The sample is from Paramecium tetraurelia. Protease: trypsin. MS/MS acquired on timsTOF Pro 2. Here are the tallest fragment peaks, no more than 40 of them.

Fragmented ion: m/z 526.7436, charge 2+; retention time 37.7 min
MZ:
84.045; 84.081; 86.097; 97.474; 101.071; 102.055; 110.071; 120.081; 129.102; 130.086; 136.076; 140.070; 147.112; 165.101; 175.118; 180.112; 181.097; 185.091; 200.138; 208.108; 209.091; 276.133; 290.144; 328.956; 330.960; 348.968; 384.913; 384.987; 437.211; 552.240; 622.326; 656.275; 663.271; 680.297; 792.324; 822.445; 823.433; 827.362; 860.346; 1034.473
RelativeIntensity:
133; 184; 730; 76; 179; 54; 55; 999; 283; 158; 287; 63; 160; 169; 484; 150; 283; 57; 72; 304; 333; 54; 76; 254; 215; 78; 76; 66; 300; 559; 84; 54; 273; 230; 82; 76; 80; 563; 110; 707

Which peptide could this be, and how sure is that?
QPFQDFDR 0.99

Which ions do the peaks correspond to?
84.045	imm(Q-NH3)
101.071	a1
120.081	imm(F)
175.118	y1
208.108	b2-H2O
209.091	b2-NH3
276.133	internal FQ
290.144	y2
437.211	y3
552.240	y4
663.271	y5-NH3
680.297	y5
827.362	y6
860.346	b7-H2O

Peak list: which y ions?
y1, y2, y3, y4, y5 and y6.